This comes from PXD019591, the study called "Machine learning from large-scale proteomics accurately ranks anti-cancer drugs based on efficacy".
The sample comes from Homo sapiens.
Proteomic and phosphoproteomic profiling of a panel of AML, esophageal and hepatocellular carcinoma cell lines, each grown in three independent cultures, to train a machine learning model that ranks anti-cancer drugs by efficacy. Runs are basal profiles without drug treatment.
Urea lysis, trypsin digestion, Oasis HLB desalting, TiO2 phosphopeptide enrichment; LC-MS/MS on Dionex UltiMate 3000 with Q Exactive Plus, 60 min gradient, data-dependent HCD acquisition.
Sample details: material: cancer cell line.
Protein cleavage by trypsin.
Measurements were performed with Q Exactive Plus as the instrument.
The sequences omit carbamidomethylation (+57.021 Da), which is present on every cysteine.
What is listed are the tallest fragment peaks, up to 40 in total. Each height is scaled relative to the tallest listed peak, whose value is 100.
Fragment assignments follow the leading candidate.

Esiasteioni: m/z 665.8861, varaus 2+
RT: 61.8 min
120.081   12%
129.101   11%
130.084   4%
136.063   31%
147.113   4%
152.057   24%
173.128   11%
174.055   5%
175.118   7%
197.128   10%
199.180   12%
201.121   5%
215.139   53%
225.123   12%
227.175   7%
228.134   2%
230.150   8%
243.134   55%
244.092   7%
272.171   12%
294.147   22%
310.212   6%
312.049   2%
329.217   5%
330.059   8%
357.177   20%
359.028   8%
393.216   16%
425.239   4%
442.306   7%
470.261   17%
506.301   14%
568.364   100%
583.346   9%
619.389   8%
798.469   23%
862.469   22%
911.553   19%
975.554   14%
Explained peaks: 147.113 is y1 +K; 294.147 is y2 +M[Oxidation]; 393.216 is y3 +V; 506.301 is y4 +L; 619.389 is y5 +I; 862.469 is y7 +NE; 975.554 is y8 +I; 243.134 is b2 +EL; 583.346 is b5 +IIN; 129.101 is y1-H2O; 130.084 is y1-NH3; 230.150 is y2-CH4SO; 329.217 is y3-CH4SO; 798.469 is y7-CH4SO; 911.553 is y8-CH4SO; 225.123 is b2-H2O; 215.139 is a2; 357.177 is int. INE; 470.261 is int. IINE
Peptide call: ELIINEILVM[Oxidation]K (high, 99%)
PTMs: oxidation on M10
Chemical formula: C60H107N13O18S
Mass error: -0.1 ppm
Backbone bonds with an ion: 9 of 10
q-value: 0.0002
Protein: Serine/threonine-protein kinase PAK 2 (PAK2, Q13177)
Order taken from the database: E1-L2